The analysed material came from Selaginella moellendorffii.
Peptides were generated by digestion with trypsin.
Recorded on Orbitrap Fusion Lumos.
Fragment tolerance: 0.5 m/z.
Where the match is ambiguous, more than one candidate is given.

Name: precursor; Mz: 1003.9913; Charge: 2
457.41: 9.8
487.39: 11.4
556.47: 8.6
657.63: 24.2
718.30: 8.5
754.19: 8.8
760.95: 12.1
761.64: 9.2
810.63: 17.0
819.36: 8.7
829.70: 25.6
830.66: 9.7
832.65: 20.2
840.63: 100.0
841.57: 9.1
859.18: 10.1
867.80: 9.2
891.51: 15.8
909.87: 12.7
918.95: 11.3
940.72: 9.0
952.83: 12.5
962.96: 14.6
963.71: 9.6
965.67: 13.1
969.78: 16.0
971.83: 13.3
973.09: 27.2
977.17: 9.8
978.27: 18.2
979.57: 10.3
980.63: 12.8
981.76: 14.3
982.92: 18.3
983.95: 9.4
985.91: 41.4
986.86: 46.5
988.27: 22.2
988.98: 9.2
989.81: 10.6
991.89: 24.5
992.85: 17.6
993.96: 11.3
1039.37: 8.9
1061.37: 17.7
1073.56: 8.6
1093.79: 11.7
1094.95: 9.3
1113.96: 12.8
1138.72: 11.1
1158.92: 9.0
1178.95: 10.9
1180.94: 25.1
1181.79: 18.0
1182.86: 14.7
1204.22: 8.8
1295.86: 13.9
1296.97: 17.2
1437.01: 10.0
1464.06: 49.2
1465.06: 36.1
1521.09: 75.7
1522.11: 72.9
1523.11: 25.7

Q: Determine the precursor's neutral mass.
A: The expression (m/z − 1.00728) × 2 evaluates to 2005.968 Da.

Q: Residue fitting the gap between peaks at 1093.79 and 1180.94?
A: It works out to 87.15, which fits serine (S) (residue mass 87.03).

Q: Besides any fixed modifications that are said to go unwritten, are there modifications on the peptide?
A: No.

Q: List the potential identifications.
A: TATNVGPADSTYTATVNAPR
Chance of being right: 0.99

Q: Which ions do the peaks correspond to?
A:
* 1521.09 = y15
* 1522.11 = y15+i
* 1464.06 = y14
* 1465.06 = y14+i
* 829.70 = y8
* 1180.94 = y11
* 657.63 = y6
* 1181.79 = y11+i
* 992.85 = y9
* 810.63 = b9-NH3
* 1295.86 = y12
* 1093.79 = y10
* 487.39 = b5
* 993.96 = y9+i
* 1178.95 = b12
* 457.41 = y4
* 830.66 = y8+i
* 1094.95 = y10+i
* 867.80 = y17^2
* 556.47 = y5

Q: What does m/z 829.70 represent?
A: The m/z 829.70 peak is y8, meaning the last 8 residues (TATVNAPR), charge 1+.